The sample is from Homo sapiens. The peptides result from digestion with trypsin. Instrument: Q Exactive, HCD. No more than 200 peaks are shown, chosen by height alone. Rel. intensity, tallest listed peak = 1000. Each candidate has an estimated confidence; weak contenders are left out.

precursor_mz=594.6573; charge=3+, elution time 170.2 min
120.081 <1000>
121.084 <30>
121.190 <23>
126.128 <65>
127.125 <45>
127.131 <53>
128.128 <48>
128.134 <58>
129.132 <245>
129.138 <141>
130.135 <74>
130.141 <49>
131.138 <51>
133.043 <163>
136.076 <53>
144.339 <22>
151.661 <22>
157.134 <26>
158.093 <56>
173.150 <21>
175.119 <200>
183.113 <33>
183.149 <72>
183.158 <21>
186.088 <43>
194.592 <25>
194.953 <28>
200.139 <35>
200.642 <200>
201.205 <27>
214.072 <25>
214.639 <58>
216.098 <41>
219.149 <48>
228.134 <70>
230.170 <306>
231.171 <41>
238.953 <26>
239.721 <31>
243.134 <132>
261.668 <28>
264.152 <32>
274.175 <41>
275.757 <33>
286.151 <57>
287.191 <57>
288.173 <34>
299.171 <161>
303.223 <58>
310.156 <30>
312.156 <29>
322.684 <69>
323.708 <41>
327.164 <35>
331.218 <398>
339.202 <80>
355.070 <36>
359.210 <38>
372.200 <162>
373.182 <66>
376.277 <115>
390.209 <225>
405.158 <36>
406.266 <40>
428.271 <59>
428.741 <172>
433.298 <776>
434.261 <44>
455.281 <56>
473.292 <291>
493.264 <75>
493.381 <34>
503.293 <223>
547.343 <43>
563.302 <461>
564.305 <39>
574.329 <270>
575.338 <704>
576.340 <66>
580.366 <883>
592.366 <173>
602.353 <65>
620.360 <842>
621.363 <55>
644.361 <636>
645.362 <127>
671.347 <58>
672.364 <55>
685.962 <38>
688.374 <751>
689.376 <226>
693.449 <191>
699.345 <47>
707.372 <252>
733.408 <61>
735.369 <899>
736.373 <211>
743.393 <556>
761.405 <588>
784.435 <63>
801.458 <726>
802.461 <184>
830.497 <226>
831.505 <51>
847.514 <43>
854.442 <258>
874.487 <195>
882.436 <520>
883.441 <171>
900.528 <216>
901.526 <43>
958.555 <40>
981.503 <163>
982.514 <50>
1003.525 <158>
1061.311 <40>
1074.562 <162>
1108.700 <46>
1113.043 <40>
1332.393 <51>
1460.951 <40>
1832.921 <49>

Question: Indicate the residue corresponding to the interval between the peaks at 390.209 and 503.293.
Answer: The gap amounts to 113.084; the matching residue is leucine or isoleucine (L/I) at residue mass 113.084.

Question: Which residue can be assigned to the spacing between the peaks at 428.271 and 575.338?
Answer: Observed 147.067, residue mass 147.068, matched to phenylalanine (F).

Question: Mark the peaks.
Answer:
y1 175.119
y3 390.209
y4 503.293
y5 574.329
y6 688.374
y7 801.458
y8 900.528
b1 331.218
b2 428.271
b3 575.338
b4 735.369
b5 882.436
b6 981.503
y1-NH3 158.093
y2-NH3 286.151
y3-H2O 372.200
y3-NH3 373.182
y6-NH3 671.347
y7-NH3 784.435
a1 303.223
a3 547.343
a4 707.372
a5 854.442
internal NA 186.088
internal IN-CO 200.139
internal SQ 216.098
internal IN 228.134
internal INA 299.171
internal PFC(cam) 405.158
imm. F 120.081
imm. C(cam) 133.043
intact tag 230.170
reporter 126.128
reporter 127.125
reporter 127.131
reporter 128.128
reporter 128.134
reporter 129.132
reporter 129.138
reporter 130.135
reporter 130.141
reporter 131.138
imm. F iso1 121.084
intact tag iso1 231.171
b3 iso1 576.340
y6 iso1 689.376
b4 iso1 736.373
y7 iso1 802.461
b5 iso1 883.441
y8 iso1 901.526
b6 iso1 982.514

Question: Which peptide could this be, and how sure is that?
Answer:
1. (tmt)-TPFC(cam)FVINALSQR (0.99)

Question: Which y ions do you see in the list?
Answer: y1, y3, y4, y5, y6, y7 and y8.

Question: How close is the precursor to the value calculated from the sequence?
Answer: Referenced to the computed m/z of 594.6572, the error is +0.2 ppm.